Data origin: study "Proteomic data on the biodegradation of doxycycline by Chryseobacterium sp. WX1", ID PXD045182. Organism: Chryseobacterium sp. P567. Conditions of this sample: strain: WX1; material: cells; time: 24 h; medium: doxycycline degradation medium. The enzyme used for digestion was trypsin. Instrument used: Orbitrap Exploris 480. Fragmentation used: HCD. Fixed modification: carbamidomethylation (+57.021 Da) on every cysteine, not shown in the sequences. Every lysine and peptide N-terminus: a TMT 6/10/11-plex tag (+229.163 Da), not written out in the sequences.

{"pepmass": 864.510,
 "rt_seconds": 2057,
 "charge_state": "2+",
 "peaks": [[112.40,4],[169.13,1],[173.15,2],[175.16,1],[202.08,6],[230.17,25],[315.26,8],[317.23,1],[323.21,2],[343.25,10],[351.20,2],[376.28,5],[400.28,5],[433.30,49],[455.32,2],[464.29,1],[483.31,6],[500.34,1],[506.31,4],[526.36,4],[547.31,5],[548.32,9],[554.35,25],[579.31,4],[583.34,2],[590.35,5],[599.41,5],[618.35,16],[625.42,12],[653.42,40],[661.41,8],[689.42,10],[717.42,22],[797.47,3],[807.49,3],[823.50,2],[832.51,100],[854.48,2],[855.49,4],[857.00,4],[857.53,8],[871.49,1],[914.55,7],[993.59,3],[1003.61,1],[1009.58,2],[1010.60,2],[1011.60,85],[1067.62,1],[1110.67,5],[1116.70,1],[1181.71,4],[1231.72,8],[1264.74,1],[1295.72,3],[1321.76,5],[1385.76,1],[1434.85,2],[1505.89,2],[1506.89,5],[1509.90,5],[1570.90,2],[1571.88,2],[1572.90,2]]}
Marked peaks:
- y_1+, 376.28
- y_2+, 433.30
- y_3+, 548.32
- y_4+, 661.41
- y_6+, 857.53
- y_7+, 914.55
- y_8+, 1011.60
- y_8++, 506.31
- y_9+, 1110.67
- y_10+, 1181.71
- y_12+, 1385.76
- b_1+, 343.25
- b_2+, 400.28
- b_3+, 547.31
- b_4+, 618.35
- b_5+, 717.42
- b_7+, 871.49
- b_9+, 1067.62
- b_11+, 1295.72
- y_8-H2O+, 993.59
- y_11-CH4SO+, 1264.74
- y_12-CH4SO+, 1321.76
- b_3-CH4SO+, 483.31
- b_4-CH4SO+, 554.35
- b_5-CH4SO+, 653.42
- b_7-CH4SO+, 807.49
- b_9-CH4SO+, 1003.61
- b_10-CH4SO+, 1116.70
- b_11-CH4SO+, 1231.72
- a_1+, 315.26
- a_4+, 590.35
- a_5+, 689.42
- p-CH4SO++, 832.51
- VPGP internal, 351.20
- PGPVL internal, 464.29
- PGPVLD internal, 579.31
- tag ion, 230.17
Peptide call: LGM[+15.9949]AVPGPVLDGK
Probability: 0.99
Mods: oxidation on M3
Elemental formula: C72[13C]8H136N16[15N]2O21S
Monoisotopic mass: 1727.0057 Da
Bonds covered: 11 of 12
Neutral mass: 1727.005 Da